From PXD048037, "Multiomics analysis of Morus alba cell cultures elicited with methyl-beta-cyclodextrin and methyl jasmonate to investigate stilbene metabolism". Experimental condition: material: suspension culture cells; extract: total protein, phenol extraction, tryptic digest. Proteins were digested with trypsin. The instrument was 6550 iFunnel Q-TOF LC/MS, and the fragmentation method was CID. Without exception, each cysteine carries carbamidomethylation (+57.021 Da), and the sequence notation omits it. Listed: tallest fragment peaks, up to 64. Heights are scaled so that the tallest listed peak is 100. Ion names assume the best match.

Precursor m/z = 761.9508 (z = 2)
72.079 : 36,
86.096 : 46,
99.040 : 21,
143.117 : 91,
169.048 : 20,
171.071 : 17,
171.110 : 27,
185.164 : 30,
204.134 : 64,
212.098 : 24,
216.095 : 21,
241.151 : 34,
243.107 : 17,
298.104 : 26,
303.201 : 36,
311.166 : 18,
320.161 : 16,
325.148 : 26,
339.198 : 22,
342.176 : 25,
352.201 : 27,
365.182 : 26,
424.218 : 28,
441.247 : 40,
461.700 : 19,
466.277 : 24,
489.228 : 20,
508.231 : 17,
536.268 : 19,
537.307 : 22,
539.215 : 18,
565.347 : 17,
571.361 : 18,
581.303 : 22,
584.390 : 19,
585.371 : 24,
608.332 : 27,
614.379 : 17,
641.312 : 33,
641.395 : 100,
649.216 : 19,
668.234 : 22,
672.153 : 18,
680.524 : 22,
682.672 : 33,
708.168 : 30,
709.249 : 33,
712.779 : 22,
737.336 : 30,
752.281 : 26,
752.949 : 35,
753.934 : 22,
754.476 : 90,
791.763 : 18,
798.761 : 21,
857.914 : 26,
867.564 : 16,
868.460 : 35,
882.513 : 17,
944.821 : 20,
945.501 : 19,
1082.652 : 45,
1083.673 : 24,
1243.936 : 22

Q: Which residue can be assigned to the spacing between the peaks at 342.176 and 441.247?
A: Peak-to-peak difference 99.071; matches valine (V), residue mass 99.068.

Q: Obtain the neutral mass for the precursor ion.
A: 1521.887 Da; that is (m/z − 1.00728) times 2.

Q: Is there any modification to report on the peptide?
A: No, none to report.

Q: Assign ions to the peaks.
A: y(2) 204.134, y(3) 303.201, y(7) 641.395, y(8) 754.476, y(9) 867.564, y(11) 1082.652, b(2) 171.110, b(4) 342.176, b(5) 441.247, b(4)-NH3 325.148, b(5)-NH3 424.218, a(2) 143.117, p-H2O++ 752.949, internal-IGPA 339.198, Imm-V 72.079, Imm-L/I 86.096

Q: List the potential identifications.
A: AVGNVNTIIGPALVGK, probability 99%

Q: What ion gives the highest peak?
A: m/z 641.395 is y(7): the last 7 residues (GPALVGK), charge 1+.

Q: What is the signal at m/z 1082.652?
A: Ion: y(11). m/z: 1082.652. Corresponds to the last 11 residues (NTIIGPALVGK), charge 1+.

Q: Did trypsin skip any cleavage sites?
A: Count: 0.